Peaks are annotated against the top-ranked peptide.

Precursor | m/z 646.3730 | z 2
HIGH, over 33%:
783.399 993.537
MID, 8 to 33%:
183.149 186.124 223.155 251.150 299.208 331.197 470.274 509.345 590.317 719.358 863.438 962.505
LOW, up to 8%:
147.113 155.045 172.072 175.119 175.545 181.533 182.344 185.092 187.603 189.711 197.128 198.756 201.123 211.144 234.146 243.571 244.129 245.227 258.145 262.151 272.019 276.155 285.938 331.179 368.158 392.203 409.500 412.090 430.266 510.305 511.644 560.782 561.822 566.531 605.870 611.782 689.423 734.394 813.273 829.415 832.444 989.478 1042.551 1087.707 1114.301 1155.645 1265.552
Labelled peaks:
mz,ion
175.12,y1 +R
470.27,y4 +PTP
783.40,y7 +PSE
392.20,y7++
993.54,y9 +PI
299.21,b3 +LGK
509.35,b5 +PI
183.15,internal-PI-CO
185.09,internal-PS
186.12,internal-GK
211.14,internal-PI
Suggested sequence: LGKPIPSEPTPR
Conf.: likely

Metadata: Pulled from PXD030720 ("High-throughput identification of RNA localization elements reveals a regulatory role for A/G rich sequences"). The sample derives from Mus musculus. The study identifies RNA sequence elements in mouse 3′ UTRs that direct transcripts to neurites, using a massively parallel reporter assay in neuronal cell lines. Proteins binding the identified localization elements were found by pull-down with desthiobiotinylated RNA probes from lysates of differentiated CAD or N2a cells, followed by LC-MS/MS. Conditions of this sample: material: RNA pull-down eluate from differentiated neuronal cell lysate; extract: desthiobiotinylated RNA affinity purification. For digestion, trypsin was used. Instrument of acquisition: Q Exactive HF. Charge deconvolution was applied to those fragments whose charge was readable.